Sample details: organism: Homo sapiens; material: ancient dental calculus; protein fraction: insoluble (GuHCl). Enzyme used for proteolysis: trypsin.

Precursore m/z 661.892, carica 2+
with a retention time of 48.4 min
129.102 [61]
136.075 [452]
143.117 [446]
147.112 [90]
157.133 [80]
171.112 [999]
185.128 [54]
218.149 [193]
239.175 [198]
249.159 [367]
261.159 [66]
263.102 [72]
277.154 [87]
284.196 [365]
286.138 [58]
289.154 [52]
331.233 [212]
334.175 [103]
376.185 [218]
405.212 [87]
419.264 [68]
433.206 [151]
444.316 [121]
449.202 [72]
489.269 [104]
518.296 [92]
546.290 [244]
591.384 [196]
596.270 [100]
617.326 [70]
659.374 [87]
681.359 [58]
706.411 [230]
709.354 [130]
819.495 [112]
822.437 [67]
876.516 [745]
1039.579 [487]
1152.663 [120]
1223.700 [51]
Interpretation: VALYGIDFLIAK, probability 99%
Modified residues: none
Theoretical neutral mass: 1321.7646 Da
Bonds covered: 11 of 11
Precursor neutral mass: 1321.769 Da
Identified fragments: 129.102 -> y1-H2O; 136.075 -> immonium Y; 143.117 -> a2; 147.112 -> y1; 157.133 -> AL-CO internal; 171.112 -> b2; 185.128 -> AL internal; 218.149 -> y2; 249.159 -> LY-CO internal; 261.159 -> FL internal; 263.102 -> DF internal; 277.154 -> LY internal; 284.196 -> b3; 286.138 -> GID internal; 331.233 -> y3; 334.175 -> LYG internal; 376.185 -> IDF internal; 405.212 -> ALYG internal; 433.206 -> GIDF internal; 444.316 -> y4; 449.202 -> YGID internal; 489.269 -> IDFL internal; 591.384 -> y5; 706.411 -> y6; 819.495 -> y7; 876.516 -> y8; 1039.579 -> y9; 1152.663 -> y10; 1223.700 -> y11